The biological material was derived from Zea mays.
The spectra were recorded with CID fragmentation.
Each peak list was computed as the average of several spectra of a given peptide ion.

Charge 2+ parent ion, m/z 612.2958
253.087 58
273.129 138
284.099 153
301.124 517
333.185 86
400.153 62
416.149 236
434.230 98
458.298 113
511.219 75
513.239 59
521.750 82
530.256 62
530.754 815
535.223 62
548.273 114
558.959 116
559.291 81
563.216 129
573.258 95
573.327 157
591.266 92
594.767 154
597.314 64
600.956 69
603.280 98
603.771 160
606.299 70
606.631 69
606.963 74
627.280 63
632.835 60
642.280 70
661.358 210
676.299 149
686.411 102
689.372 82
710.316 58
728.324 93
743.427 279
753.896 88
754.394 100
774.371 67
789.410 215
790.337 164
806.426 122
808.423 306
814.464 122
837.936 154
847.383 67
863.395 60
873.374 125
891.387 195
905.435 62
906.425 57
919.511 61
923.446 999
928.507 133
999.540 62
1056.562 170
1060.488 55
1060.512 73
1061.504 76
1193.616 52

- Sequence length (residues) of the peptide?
  Length: 9 residues.

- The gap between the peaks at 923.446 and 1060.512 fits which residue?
  Subtraction gives 137.066, which matches the residue mass of histidine (H) (137.059).

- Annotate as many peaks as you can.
  333.19,y(2) +WK
434.23,y(3) +T
548.27,y(4) +N
661.36,y(5) +L
808.42,y(6) +F
923.45,y(7) +D
1060.51,y(8) +H
530.75,y(8)++
301.12,b(2) +YH
416.15,b(3) +D
563.22,b(4) +F
676.30,b(5) +L
790.34,b(6) +N
891.39,b(7) +T
530.26,y(4)-H2O
905.44,y(7)-H2O
906.43,y(7)-NH3
521.75,y(8)-H2O++
873.37,b(7)-H2O
273.13,a(2)
535.22,a(4)
863.40,a(7)
603.28,prec-H2O++
603.77,prec-NH3++
253.09,internal HD
400.15,internal HDF
513.24,internal HDFL
1061.50,y(8) 13C

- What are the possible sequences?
    YHDFLNTWK (99%)

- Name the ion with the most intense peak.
  m/z 923.446 is labelled y(7), which refers to the last 7 residues (DFLNTWK), charge 1+.